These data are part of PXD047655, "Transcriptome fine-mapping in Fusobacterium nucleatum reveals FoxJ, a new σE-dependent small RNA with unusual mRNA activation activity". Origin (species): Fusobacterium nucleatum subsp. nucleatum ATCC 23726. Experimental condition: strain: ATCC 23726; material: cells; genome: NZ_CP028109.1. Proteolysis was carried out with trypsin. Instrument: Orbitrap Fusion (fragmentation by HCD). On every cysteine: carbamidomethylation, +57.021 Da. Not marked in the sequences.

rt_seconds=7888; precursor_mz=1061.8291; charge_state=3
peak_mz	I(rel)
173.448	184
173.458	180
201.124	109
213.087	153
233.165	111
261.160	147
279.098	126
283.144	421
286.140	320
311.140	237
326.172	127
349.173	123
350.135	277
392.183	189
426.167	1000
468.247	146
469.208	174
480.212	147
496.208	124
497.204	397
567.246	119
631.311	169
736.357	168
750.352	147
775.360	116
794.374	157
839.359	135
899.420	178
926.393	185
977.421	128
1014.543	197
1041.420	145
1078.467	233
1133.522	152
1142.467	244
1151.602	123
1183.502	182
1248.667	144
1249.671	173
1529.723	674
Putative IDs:
#1 AGYNTFLINSEDVYIDLLTDSGTNAM(ox)SDK [0.90]
Elemental formula: C137H211N33O52S | Monoisotopic mass: 3182.4602 Da | Intensity explained: 20% | Cleavages seen: 7 of 28 | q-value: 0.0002 | Protein match: Tyrosine phenol-lyase (tpl, Q8RHM6) | Protein positions: 34-62 | Neutral mass: 3182.465 Da | Residues whose order the peaks leave open: A1-L18, G22-N24, S27-K29
Peak annotations: y11 = 1142.467, y11-CH4SO = 1078.467, y9 = 926.393, b7-NH3 = 750.352, y10 = 1041.420, y8 = 839.359, y10-CH4SO = 977.421, y4 = 496.208, y3 = 349.173, y5 = 567.246, y8-CH4SO = 775.360